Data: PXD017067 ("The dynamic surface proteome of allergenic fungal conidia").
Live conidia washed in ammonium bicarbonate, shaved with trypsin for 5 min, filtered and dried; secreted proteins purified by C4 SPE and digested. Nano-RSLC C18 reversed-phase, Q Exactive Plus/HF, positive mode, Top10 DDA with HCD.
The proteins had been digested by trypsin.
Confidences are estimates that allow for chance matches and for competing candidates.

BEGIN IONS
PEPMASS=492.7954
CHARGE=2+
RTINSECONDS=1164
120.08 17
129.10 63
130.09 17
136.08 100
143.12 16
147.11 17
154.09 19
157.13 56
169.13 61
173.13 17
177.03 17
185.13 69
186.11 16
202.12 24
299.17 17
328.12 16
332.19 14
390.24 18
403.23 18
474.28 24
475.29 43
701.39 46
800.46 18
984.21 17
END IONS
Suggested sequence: LAVANLANAK
How sure: 99%
Molecular formula: C43H77N13O13
Monoisotopic mass: 983.5764 Da
Mass error: -0.1 ppm
Matched intensity: 45%
Bonds covered: 5 of 9
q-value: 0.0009
Protein: Probable glucan endo-1,3-beta-glucosidase eglC (eglC, Q4WG16)
Location: 251-260
Peptide ends: one end was not made by the enzyme
Order taken from the database: L1-A2, A4-L6, N8-A9
Peak assignments:
147.11,y1
332.19,y3
403.23,y4
701.39,y7
800.46,y8
185.13,b2
129.10,y1-H2O
130.09,y1-NH3
157.13,a2
299.17,ANL internal